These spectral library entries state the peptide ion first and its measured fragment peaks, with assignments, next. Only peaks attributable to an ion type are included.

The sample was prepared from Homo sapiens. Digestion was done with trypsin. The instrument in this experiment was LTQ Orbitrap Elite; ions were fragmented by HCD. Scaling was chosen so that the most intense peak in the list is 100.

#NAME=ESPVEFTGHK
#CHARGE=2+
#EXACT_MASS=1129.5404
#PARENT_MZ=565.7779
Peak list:
120.0806   17 immonium F
129.1023   71 y1-H2O
130.0864   25 y1-NH3
147.1126   41 y1
157.0970   16 internal SP-CO
169.1333   75 internal PV-CO
185.0917   16 internal SP
189.0868   39 a2
197.1283   41 internal PV
199.0708   21 b2-H2O
217.0821   21 b2
266.1585   9 y2-H2O
284.1720   14 y2
296.1231   20 b3-H2O
326.1705   26 internal PVE
341.1923   18 y3
442.2406   24 y4
448.7361   15 y8-H2O++
457.7394   63 y8++
501.2524   12 y9++
589.3087   47 y5
700.3411   29 y6-H2O
718.3499   100 y6
817.4197   50 y7
914.4717   39 y8
Probability correct: 0.99

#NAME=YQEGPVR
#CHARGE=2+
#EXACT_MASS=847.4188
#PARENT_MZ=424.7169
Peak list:
136.0755   100 immonium Y
155.0813   4 internal GP
158.0918   3 y1-NH3
169.1329   5 internal PV-CO
175.1188   21 y1
197.1281   3 internal PV
214.6347   1 y4++
258.1067   1 internal QE
264.1338   1 a2
275.1015   6 b2-NH3
292.1284   9 b2
334.1782   12 y6-H2O++
354.2140   4 y3-NH3
371.2399   8 y3
411.2333   4 y4-NH3
428.2602   42 y4
539.2938   8 y5-H2O
557.3032   62 y5
668.3354   28 y6-NH3
685.3645   15 y6
Probability correct: 0.99